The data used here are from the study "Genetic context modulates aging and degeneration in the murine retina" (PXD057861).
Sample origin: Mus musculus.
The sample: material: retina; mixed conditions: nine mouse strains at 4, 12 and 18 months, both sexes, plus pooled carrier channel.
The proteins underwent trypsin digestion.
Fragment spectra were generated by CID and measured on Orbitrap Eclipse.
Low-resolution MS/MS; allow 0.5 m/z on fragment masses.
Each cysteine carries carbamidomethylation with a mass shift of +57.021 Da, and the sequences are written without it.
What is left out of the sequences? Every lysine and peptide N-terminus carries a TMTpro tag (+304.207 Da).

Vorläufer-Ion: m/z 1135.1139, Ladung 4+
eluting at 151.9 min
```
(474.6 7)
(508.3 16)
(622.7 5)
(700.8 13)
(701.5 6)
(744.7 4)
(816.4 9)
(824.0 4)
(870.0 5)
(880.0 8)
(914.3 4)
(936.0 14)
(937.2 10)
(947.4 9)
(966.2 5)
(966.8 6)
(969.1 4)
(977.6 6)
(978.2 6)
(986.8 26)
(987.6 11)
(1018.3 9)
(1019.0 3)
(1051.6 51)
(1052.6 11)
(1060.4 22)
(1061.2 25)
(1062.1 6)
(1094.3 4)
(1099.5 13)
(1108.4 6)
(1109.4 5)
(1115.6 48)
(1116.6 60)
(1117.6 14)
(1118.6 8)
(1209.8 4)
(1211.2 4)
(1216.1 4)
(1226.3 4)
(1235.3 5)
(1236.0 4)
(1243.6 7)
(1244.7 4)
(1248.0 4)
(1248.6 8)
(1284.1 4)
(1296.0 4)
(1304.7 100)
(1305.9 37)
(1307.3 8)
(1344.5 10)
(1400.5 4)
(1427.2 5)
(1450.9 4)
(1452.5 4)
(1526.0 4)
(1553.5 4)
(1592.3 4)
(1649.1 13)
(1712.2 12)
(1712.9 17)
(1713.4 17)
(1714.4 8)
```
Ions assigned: 508.3: y2, 947.4: y6, 1018.3: y7, 1115.6: y8, 1243.6: y9, 1400.5: b7, 700.8: b7^2, 880.0: b10^2, 936.0: b11^2, 986.8: b12^2, 1060.4: b13^2, 1304.7: b17^2, 1526.0: b21^2, 1712.2: b24^2, 1244.7: y9 M+1
Call: KLGDNTYPFLLTFPDYLPCSVMLQPAPQDVGK, highly likely, 90%
Formula: C191[13C]21H329N41[15N]6O57S2; Calculated monoisotopic mass: 4536.4259 Da; Error: +0.1 ppm; Backbone bonds with an ion: 12 of 31; Protein: S-arrestin (Sag, P20443); Location: 111-142; Precursor neutral mass: 4536.426 Da